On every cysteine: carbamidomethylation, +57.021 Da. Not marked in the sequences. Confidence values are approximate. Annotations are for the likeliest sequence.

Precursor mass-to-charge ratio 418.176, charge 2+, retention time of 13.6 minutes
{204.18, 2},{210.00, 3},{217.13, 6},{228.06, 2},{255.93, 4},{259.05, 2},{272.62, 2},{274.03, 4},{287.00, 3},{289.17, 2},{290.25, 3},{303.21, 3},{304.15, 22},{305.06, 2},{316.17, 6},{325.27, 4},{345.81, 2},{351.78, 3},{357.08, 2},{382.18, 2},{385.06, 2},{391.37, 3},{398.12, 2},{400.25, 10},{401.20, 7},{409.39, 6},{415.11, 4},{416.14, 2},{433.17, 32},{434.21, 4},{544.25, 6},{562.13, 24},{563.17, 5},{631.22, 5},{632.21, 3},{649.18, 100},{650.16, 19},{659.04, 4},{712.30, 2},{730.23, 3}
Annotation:
304.15 y2
433.17 y3
562.13 y4
649.18 y5
274.03 b3
287.00 y2-17
415.11 y3-18
544.25 y4-18
631.22 y5-18
385.06 b4-18
434.21 y3+i
563.17 y4+i
650.16 y5+i
Match: DASEEER (99%)
Mods: none; Formula: C31H50N10O17; Intensity explained: 71%; Protein match: Bifunctional protein GlmU (glmU, P14192); Position in protein: 158-164; Species: Bacillus subtilis; Observed mass: 834.337 Da

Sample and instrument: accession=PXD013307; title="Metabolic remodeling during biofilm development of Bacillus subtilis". Sample organism: Bacillus subtilis subsp. subtilis NCIB 3610 = ATCC 6051 = DSM 10. Sample details: strain: NCIB 3610; material: pellicle biofilm cells; time: 28 h. Proteolytic enzyme: trypsin. The technique used to fragment the peptides was HCD. Fragment m/z values are accurate only to about 0.5.